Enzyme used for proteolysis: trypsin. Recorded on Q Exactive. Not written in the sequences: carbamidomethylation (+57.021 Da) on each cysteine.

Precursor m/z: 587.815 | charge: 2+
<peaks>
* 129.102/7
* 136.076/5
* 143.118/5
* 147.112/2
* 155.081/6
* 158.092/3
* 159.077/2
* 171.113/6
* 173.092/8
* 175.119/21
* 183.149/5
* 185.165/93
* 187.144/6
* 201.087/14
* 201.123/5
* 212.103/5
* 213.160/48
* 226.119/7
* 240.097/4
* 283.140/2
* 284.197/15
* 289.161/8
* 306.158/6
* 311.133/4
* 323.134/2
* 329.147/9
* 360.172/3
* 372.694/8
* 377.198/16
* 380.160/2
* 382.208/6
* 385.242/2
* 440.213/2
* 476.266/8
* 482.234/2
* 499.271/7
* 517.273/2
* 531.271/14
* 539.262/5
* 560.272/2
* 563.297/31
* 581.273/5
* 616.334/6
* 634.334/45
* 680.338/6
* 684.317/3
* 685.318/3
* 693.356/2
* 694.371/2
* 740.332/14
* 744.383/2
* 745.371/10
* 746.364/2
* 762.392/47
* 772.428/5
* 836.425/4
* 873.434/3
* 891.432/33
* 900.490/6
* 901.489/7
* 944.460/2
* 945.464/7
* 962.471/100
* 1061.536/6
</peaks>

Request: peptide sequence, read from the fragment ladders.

The precursor is at m/z 587.815, its charge is 2+, and its neutral mass is 1173.615 Da.

y series read C-terminus first; origin at water plus a proton (19.018):
y1 175.119: +156.101 = R
y2 306.158: +131.039 = M
y3 377.198: +71.040 = A
y4 476.266: +99.068 = V
y5 563.297: +87.031 = S
y6 634.334: +71.037 = A
y7 762.392: +128.058 = Q
y8 891.432: +129.040 = E
y9 962.471: +71.039 = A
y10 1061.536: +99.065 = V
Gap from the last y ion to MH+: 113.09 = L/I

b-ion ladder, read starting at the N-terminus, from a single proton (1.007):
b2 213.160: +212.153 = possibly L/I + V
b3 284.197: +71.037 = A

Spectrum assigned to LVAEQASVAMR (calc. 1173.618 Da). Telling L from I takes more than these masses.

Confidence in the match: 99%
Assigned peaks:
962.471 y9
185.165 a2
213.160 b2
762.392 y7
634.334 y6
891.432 y8
563.297 y5
175.119 y1
377.198 y3
284.197 b3
201.087 int. AE
531.271 y10^2
745.371 y7-17
329.147 int. AEQ
173.092 int. AE-28
476.266 y4
372.694 y7-18^2
306.158 y2
171.113 int. VA
1061.536 y10
143.118 int. VA-28
311.133 int. AEQ-18
360.172 y3-17
158.092 y1-17
159.077 int. AS
746.364 y7-17 M+1
944.460 y9-18
744.383 y7-18